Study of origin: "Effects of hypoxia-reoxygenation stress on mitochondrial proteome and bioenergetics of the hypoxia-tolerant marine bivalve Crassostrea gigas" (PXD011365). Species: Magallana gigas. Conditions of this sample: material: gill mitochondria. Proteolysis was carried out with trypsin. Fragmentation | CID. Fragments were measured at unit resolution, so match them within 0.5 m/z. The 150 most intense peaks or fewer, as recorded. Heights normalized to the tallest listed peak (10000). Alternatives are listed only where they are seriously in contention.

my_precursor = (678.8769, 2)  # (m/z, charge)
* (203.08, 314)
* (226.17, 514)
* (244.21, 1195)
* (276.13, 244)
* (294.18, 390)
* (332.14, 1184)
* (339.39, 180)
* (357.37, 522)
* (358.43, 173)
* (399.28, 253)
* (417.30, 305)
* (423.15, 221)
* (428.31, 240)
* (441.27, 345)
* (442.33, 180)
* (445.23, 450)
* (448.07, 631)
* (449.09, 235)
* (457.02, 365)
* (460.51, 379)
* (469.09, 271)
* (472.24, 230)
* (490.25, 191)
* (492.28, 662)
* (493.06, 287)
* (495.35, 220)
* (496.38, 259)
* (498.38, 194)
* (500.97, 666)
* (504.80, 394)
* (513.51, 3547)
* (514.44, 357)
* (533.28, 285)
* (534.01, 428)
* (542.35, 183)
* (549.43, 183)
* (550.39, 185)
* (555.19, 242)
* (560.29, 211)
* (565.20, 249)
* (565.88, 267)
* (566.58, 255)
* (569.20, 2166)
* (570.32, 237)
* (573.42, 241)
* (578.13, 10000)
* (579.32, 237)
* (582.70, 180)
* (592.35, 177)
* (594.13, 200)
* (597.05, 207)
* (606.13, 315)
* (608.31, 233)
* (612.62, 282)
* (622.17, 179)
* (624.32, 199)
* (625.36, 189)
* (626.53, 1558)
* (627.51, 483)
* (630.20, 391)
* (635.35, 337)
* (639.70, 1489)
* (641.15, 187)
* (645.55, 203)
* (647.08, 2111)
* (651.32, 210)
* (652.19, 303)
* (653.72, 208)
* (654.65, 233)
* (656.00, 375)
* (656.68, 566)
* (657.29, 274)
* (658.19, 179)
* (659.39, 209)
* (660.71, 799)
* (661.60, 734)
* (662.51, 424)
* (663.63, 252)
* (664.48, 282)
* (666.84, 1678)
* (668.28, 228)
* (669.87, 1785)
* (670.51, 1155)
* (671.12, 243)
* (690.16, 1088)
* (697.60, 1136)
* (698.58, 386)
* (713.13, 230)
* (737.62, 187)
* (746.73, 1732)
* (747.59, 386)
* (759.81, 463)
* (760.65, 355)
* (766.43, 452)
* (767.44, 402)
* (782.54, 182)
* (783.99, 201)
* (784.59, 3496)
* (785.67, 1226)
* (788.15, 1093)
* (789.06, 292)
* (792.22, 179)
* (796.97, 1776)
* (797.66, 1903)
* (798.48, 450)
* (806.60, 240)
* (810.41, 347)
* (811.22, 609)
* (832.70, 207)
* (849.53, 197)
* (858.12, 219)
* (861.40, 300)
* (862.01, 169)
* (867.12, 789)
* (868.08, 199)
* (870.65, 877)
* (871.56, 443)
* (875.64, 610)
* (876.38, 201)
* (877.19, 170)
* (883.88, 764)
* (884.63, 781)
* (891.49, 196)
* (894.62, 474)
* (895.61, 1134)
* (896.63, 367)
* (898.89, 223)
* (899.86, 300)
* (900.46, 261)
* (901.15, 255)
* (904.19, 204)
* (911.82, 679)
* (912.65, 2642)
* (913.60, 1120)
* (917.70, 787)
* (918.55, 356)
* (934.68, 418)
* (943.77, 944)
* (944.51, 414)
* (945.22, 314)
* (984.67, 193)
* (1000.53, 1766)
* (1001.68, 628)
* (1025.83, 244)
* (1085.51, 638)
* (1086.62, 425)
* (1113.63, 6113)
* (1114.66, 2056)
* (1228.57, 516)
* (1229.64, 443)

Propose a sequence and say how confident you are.
#1 SDEIQSALRLPK: high

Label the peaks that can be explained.
y2	244.21
y3	357.37
y5	626.53
y6	697.60
y7	784.59
y8	912.65
y10++	578.13
b2	203.08
b3	332.14
b4	445.23
b5	573.42
b9	1000.53
b10	1113.63
y4-NH3	496.38
y8-H2O	894.62
y8-NH3	895.61
a4	417.30
y4 or y9++	513.51
p-H2O++	669.87
y3 13C	358.43
y5 13C	627.51
y6 13C	698.58
y7 13C	785.67
y8-NH3 13C	896.63
y8 13C	913.60
b9 13C	1001.68
b10 13C	1114.66

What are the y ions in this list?
y2, y3, y5, y6, y7, y8 and y10.